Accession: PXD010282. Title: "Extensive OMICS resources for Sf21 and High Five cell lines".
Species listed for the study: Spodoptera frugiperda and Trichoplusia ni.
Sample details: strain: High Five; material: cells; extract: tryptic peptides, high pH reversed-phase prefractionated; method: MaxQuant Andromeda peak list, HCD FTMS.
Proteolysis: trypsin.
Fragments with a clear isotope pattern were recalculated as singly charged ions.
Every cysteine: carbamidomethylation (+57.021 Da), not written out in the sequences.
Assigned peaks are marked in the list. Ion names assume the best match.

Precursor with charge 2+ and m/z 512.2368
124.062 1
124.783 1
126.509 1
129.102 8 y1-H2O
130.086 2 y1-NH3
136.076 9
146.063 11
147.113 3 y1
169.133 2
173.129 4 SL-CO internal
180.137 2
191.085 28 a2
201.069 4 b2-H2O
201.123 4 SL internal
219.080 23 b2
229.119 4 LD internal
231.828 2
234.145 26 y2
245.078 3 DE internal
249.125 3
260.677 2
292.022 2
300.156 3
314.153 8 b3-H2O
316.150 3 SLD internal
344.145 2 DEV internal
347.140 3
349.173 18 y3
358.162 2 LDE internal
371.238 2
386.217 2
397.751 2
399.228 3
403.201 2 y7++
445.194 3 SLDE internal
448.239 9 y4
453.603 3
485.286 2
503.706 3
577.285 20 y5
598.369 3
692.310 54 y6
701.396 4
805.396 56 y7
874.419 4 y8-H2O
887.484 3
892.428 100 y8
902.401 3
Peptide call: MSLDEVDSK [confident, 99%]
Modifications: none
Calculated monoisotopic mass: 1022.4590 Da
Precursor error: +0.0 ppm
Species: Trichoplusia ni
Stretches of unproven order: none